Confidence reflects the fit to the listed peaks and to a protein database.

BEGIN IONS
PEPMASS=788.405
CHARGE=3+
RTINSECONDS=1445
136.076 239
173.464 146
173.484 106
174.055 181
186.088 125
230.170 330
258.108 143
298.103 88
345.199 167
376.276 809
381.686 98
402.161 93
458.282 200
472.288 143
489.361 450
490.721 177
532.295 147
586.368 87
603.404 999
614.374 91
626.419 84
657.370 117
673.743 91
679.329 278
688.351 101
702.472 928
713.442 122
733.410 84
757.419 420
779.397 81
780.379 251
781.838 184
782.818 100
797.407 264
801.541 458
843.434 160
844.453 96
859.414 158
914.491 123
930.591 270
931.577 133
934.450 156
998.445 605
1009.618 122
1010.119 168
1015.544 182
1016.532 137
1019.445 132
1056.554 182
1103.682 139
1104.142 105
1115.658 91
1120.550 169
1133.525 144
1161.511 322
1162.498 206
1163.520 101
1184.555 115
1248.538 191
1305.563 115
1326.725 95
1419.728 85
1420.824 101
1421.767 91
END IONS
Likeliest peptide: (tmt)-STNM(ox)TW(diox)YSGQEVVNLK(tmt) (90%)
Chemical formula: C97[13C]8H165N23[15N]2O34S
Explained intensity: 54%
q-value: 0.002
Measured neutral mass: 2362.193 Da
Order not fixed by the main ion series: S1-N3
Assignments: 603.404 is y3, 702.472 is y4, 376.276 is y1, 998.445 is b6, 801.541 is y5, 489.361 is y2, 230.170 is tag ion, 1161.511 is b7, 679.329 is b4, 930.591 is y6, 780.379 is b5, 136.076 is Imm-Y, 1248.538 is b8, 934.450 is b6-CH4SO, 532.295 is b3, 258.108 is internal-QE, 186.088 is internal-GQ, 1305.563 is b9, 402.161 is internal-SGQE, 1115.658 is y8

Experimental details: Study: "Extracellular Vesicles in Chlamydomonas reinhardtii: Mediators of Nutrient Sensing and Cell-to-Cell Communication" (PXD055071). Sample organism: Chlamydomonas reinhardtii. Experimental condition: material: extracellular vesicles from culture medium. The peptides result from digestion with trypsin. Instrument: Orbitrap Fusion, HCD.